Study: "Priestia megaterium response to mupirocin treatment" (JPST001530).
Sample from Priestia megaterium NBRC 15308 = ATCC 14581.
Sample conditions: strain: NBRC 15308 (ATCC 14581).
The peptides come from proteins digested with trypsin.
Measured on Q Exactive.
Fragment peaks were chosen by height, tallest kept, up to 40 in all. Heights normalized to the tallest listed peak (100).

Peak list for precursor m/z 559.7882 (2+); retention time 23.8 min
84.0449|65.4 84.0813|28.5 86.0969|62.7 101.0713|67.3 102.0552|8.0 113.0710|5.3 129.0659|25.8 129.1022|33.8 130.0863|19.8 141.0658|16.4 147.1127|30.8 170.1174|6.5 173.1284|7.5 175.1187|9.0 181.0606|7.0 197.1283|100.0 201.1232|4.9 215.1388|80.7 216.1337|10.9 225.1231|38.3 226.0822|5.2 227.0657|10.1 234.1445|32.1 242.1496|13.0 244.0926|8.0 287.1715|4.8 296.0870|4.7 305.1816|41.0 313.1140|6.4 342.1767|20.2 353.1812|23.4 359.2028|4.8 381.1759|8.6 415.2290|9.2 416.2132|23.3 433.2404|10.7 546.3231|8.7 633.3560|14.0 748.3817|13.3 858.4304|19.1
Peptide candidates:
1. ELQDSLQASK | 0.99
Precursor error: +0.3 ppm | Protein's organism: Priestia megaterium
Ion assignments: imm. E-H2O at 84.0449, imm. K-NH3 at 84.0813, imm. L/I at 86.0969, imm. Q at 101.0713, a1 at 102.0552, y1-H2O at 129.1022, y1-NH3 at 130.0863, y1 at 147.1127, int SL-CO at 173.1284, int SL at 201.1232, a2 at 215.1388, y2-H2O at 216.1337, b2-H2O at 225.1231, y2 at 234.1445, int LQ at 242.1496, int QD at 244.0926, y3-H2O at 287.1715, y3 at 305.1816, b3-H2O at 353.1812, y4-H2O at 415.2290, y4-NH3 at 416.2132, y4 at 433.2404, y5 at 546.3231, y6 at 633.3560, y7 at 748.3817, y8-H2O at 858.4304